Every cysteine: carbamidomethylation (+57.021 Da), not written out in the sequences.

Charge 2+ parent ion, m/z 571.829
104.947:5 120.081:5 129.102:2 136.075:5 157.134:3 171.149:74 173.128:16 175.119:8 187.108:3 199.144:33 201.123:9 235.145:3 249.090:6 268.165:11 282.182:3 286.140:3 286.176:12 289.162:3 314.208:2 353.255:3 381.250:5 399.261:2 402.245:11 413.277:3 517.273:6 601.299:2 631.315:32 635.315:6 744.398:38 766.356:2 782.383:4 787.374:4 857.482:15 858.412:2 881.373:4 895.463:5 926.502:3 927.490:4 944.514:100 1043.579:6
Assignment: VVSLLNDLNR
How sure: 0.99
Formula: C49H87N15O16; Calculated monoisotopic mass: 1141.6455 Da; Intensity explained: 86%; Protein: MO25-like protein (AXG93_3891s1200, A0A176WLG7); Taxon: Marchantia polymorpha; Observed mass: 1141.643 Da; Order not fixed by the main ion series: none
Peak assignments:
- 171.15: a2
- 173.13: internal-SL-28
- 175.12: y1
- 187.11: internal-VS
- 199.14: b2
- 201.12: internal-SL
- 268.17: b3-18
- 286.18: b3
- 289.16: y2
- 314.21: internal-SLL
- 381.25: b4-18
- 399.26: b4
- 402.25: y3
- 413.28: internal-VSLL
- 517.27: y4
- 631.32: y5
- 744.40: y6
- 857.48: y7
- 926.50: y8-18
- 927.49: y8-17
- 944.51: y8
- 1043.58: y9

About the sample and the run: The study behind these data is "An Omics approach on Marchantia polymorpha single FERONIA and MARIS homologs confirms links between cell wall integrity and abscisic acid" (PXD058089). Sample source (organism): Marchantia polymorpha. Thalli with rhizoids ground, urea/DTT extraction, chloroform-methanol precipitation, trypsin digest; pooled library SCX StageTip fractionation; EASY-nLC 1200 C18 nanoLC, Q Exactive Plus, data-dependent Top15 HCD. Experimental condition: run type: fraction series; material: thallus with rhizoids; pooled conditions: Tak-1, Tak-2, Mpfer-1, Mpmri-1; extract: strong cation exchange fractionation; fraction: SCX fraction 8. Digested with trypsin. Precursors were fragmented using HCD; instrument: Q Exactive Plus.